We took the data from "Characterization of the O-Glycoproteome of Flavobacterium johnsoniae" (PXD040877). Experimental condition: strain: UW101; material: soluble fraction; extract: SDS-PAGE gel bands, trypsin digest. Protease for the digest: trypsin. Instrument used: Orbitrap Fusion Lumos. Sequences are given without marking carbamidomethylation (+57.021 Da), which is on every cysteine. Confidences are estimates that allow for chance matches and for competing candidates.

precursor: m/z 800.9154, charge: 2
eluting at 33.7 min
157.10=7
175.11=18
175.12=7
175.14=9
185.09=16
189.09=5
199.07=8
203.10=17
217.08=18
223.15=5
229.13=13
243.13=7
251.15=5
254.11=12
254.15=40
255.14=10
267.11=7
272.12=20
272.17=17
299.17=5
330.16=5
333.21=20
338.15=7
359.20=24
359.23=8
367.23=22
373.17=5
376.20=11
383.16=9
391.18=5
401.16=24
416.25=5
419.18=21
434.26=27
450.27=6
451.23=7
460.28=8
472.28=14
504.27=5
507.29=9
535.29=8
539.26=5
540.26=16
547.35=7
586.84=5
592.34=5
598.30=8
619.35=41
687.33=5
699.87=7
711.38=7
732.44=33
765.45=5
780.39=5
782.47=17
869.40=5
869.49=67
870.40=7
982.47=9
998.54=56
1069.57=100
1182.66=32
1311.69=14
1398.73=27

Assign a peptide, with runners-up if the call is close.
TTSEIAEHLFLSPR
ID confidence: 0.99

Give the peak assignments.
  175.11 a2
  175.12 y1
  185.09 b2-H2O
  189.09 internal TS
  199.07 internal SE-H2O
  203.10 b2
  217.08 internal SE
  223.15 internal HL-CO
  243.13 internal EI
  251.15 internal HL
  255.14 y2-NH3
  267.11 internal EH
  272.12 b3-H2O
  272.17 y2
  330.16 internal SEI
  338.15 internal AEH
  359.20 y3
  391.18 a4
  401.16 b4-H2O
  419.18 b4
  451.23 internal IAEH
  472.28 y4
  535.29 y9++
  619.35 y5
  699.87 y12++
  732.44 y6
  869.40 b8
  869.49 y7
  982.47 b9
  998.54 y8
  1069.57 y9
  1182.66 y10
  1311.69 y11
  1398.73 y12

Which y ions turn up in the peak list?
y1, y2, y3, y4, y5, y6, y7, y8, y9, y10, y11 and y12.

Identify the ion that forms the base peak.
m/z 1069.57 is assigned as y9, that is, the last 9 residues (AEHLFLSPR), charge 1+.

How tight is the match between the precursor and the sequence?
Theory gives m/z 800.9201; the error is then -5.9 ppm.

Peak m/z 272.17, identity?
The ion y2 accounts for m/z 272.17: the last 2 residues (PR), charge 1+.